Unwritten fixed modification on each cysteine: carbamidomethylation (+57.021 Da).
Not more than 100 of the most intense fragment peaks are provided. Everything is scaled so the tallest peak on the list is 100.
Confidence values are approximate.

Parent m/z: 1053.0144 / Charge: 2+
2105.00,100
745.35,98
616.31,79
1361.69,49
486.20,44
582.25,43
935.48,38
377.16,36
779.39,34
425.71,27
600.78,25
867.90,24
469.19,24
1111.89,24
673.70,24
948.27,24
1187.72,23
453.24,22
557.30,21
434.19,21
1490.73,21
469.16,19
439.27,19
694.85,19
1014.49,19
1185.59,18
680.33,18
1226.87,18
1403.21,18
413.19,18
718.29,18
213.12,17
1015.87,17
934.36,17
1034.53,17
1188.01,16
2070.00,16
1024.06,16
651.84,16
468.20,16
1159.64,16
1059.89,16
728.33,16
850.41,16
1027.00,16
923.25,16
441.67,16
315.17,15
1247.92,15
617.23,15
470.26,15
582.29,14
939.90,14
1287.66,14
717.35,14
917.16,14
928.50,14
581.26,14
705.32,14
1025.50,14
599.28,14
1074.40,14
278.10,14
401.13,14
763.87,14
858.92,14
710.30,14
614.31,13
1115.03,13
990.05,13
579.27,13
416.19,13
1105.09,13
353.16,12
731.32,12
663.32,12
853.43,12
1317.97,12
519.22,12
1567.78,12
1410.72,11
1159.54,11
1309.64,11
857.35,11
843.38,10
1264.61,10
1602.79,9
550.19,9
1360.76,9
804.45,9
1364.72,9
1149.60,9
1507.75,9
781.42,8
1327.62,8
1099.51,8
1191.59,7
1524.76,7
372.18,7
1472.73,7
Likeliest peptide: no peptide assigned
Precursor neutral mass: 2104.014 Da

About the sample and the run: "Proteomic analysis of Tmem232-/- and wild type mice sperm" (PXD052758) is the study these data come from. The origin of the sample is Mus musculus. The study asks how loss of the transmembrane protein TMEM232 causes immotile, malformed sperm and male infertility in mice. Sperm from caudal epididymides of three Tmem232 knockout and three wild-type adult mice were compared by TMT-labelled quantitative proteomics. The sample was digested using trypsin. Measurements were performed with timsTOF Pro as the instrument. Peaks come from MaxQuant's processed lists, in which most multiply charged fragments are given as 1+.